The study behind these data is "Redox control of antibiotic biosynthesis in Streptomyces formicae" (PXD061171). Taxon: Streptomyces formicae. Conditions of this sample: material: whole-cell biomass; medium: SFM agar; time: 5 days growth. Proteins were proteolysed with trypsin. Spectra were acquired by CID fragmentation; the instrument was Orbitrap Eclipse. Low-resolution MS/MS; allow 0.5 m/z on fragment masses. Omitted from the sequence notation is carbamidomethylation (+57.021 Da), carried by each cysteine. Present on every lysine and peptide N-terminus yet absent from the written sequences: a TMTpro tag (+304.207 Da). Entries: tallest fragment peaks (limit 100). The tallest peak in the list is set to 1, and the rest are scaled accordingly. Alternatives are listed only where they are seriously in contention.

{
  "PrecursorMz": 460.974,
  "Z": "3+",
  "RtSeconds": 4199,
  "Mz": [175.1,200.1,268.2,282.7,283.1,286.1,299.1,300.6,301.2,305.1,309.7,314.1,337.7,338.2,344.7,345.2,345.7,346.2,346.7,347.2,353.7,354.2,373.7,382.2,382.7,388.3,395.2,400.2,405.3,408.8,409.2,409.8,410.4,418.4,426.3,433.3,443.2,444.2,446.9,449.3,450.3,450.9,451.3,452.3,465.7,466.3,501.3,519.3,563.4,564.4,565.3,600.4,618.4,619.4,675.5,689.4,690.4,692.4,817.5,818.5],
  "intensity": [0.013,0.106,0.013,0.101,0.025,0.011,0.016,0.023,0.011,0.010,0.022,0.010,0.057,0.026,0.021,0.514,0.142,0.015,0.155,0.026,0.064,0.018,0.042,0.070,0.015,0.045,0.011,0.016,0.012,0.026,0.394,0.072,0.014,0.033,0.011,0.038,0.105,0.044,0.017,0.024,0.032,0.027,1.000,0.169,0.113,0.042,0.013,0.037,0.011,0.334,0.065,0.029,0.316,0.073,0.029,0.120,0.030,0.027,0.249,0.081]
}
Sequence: LTVAQLK, secure, 99%
Mods: only the fixed ones | Formula: C51[13C]14H115N11[15N]4O16 | Theoretical neutral mass: 1379.8997 Da | Explained intensity: 77% | Observed mass: 1379.900 Da | Termini: one end was not made by the enzyme
Marked peaks: y2++ = 282.7; b4++ = 345.2; y3++ = 346.7; y4++ = 382.2; b5++ = 409.2; b1 = 418.4; y1-H2O = 433.3; y1 = 451.3; y1 isotope = 452.3; b6++ = 465.7; b2 = 519.3; y2 = 564.4; y2 isotope = 565.3; b3-H2O = 600.4; b3 = 618.4; b3 isotope = 619.4; y3-NH3 = 675.5; b4 = 689.4; b4 isotope = 690.4; y3 = 692.4; b5 = 817.5; b5 isotope = 818.5